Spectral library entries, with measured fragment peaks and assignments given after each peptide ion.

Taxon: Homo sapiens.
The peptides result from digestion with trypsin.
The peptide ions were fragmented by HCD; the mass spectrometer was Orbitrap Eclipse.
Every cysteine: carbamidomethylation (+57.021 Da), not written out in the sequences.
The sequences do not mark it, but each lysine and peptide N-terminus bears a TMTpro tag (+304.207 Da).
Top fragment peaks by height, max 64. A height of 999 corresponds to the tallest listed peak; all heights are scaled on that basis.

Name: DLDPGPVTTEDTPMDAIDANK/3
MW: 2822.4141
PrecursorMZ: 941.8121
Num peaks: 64
148.835 36
148.840 35
148.844 48
148.849 57
148.853 67
148.858 159
148.864 156
148.869 70
148.873 52
148.878 63
148.882 39
153.102 44
169.133 118
181.610 308
185.091 40 int(TT-H2O)
201.105 78 int(PM-CO)
203.102 54 int(TT)
217.081 49 int(DT)
229.099 46 int(PM)
230.169 41
280.164 46
305.213 48 intact tag
314.133 39 int(DTP)
323.206 82
328.112 52
344.126 248 int(PMD)
351.201 41 int(PGPV)
388.286 87
392.710 42
415.163 191 int(PMDA)
420.239 100 b1
434.237 43
447.170 40 int(TTED)
450.242 174
451.318 150 y1
499.777 46
533.323 70 b2
548.219 38
565.361 214 y2
630.340 43 b3-H2O
636.397 217 y3
643.270 40 int(PMDAID)
647.347 63
648.349 999 b3
664.327 42
734.398 34 y4-NH3
745.404 44 b4
750.421 51
751.423 376 y4
773.381 38
797.365 46
802.423 457 b5
864.507 115 y5
880.400 32
935.545 81 y6
970.548 98 a7
998.543 236 b7
1050.569 91 y7
1099.588 73 b8
1200.636 43 b9
1278.661 208 y9
1329.680 51 b10
1444.710 58 b11
1545.749 51 b12
How sure: 99%

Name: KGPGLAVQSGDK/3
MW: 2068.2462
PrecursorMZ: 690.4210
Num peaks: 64
148.848 76
148.858 164
148.863 202
148.868 95
148.878 64
181.610 317
230.169 414
232.176 81
233.179 171
305.213 311 intact tag
369.260 155 b1 2+
388.286 156
397.771 100 b2 2+
404.281 129
410.726 69 y5-H2O 2+
451.318 635 y1
474.808 222 b4 2+
517.352 387
531.350 679 b5 2+
552.871 170
566.345 118 y2
566.868 999 b6 2+
577.378 72
582.396 96
595.371 63
602.406 114
603.375 65
616.402 598 b7 2+
623.366 363 y3
624.915 69
680.431 257 b8 2+
684.747 125 p-NH3 3+
710.397 564 y4
723.947 101 b9 2+
737.514 242 b1
794.535 80 b2
809.972 128 b11 2+
820.446 70 y5-H2O
821.431 169 y5-NH3
838.455 352 y5
883.026 82
919.541 71
920.544 85
937.524 199 y6
946.548 123
949.058 77
954.560 191
955.059 539
957.065 531
958.069 765
976.580 110
1008.560 199 y7
1061.694 92 b5
1076.677 69
1132.728 102 b6
1231.797 86 b7
1275.719 66 y10
1332.739 132 y11
1746.975 67
1747.978 87
1748.972 113
1754.990 101
1757.002 97
1759.010 138
How sure: 99%

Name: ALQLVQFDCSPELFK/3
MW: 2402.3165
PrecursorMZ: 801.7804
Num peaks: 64
112.652 59
118.823 45
120.081 240 immonium F
125.569 47
136.076 61
140.722 45
157.061 48
158.864 46
159.092 58
167.081 90 int(SP-H2O)
175.119 71
181.607 160
181.614 311
185.092 57 int(SP)
197.128 51
199.108 188 int(PE-CO)
227.103 385 int(PE)
228.134 98 int(VQ)
230.170 137
231.113 66
232.177 68
242.150 61 int(LQ)
248.139 76
259.108 99
263.102 59 int(FD)
305.215 235 intact tag
309.201 199
314.135 60 int(SPE)
340.187 115 int(PEL)
348.257 56 a1
365.743 183
373.151 82
374.134 76
376.252 359 b1
388.288 59
391.162 68 int(QFD)
415.277 68
418.299 225
427.218 46 int(SPEL)
449.736 48
451.320 803 y1
452.283 53
469.789 50
476.246 54
489.336 419 b2
506.361 59
580.341 93
589.399 75 a3
598.388 619 y2
617.394 999 b3
702.482 77 a4
708.399 98
711.472 329 y3
730.478 813 b4
738.388 139
751.625 58
822.440 51
829.546 534 b5
840.515 134 y4
937.566 331 y5
957.604 205 b6
1024.598 45 y6
1027.511 46
1080.526 122
How sure: 99%

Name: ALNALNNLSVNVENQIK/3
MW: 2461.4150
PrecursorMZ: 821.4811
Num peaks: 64
120.080 83
136.075 158
159.112 48 int(SV-CO)
175.118 46
181.605 67
181.612 521
183.112 50 int(LS-H2O)
186.123 88 int(VN-CO)
187.107 53 int(SV)
201.123 64 int(LS)
214.118 147 int(VN)
226.081 88
228.134 107 int(LN)
229.092 122 int(NN)
230.169 151
233.179 56
243.108 77 int(NQ)
297.155 79
301.150 76 int(SVN)
302.192 72
305.214 152 intact tag
325.150 80 int(NVE-H2O)
337.711 280
342.129 47
342.177 61 int(LNN)
343.161 57 int(NVE)
348.256 69 a1
376.251 331 b1
388.287 102
394.171 107
394.253 114
404.282 66
411.197 47
450.782 92
451.319 999 y1
489.335 253 b2
499.783 144
508.296 283
542.327 46
556.326 61
564.403 386 y2
564.837 191
582.324 56
582.823 71
590.835 70
603.378 600 b3
626.371 61
646.420 83 a4
673.411 49
674.371 45
674.414 925 b4
692.461 121 y3
759.500 46 a5
787.498 445 b5
806.504 142 y4
811.413 45
873.539 46
901.541 210 b6
935.547 172 y5
1015.583 191 b7
1034.614 70 y6
1128.666 89 b8
1148.656 61 y7
1197.690 77 b9-H2O
How sure: 99%

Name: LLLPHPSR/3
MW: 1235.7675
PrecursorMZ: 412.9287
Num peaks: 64
110.071 130 immonium H
120.080 22
136.075 50
146.059 117
148.039 32
157.096 24 int(PS-CO)
158.092 40 y1-NH3
162.102 36
166.060 101
174.054 252
175.118 288 y1
181.613 48
185.091 35 int(PS)
195.654 28
202.118 29
207.123 103 int(PH-CO)
230.169 62
233.179 34
235.118 316 int(PH)
245.123 69 y2-NH3
248.193 26
248.634 95 y4 2+
262.150 46 y2
297.160 39 y5 2+
299.170 34
304.229 23
305.213 250 intact tag
311.181 42
322.240 27
324.165 22
341.192 80 y3-H2O
342.176 202 y3-NH3
345.216 31
359.202 774 y3
362.234 27
388.286 22
390.302 246 a1
406.260 103
417.294 38
418.297 999 b1
435.323 45
451.318 110
461.224 22
463.281 23
479.234 25 y4-NH3
489.297 50
496.261 173 y4
503.385 80 a2
506.324 49
507.307 56
524.334 121
530.378 31
531.380 830 b2
546.355 66
562.349 32
576.286 35 y5-NH3
577.360 21
593.313 449 y5
616.469 48 a3
644.464 329 b3
697.380 41
706.396 53 y6
725.375 39
819.479 59 y7
How sure: 99%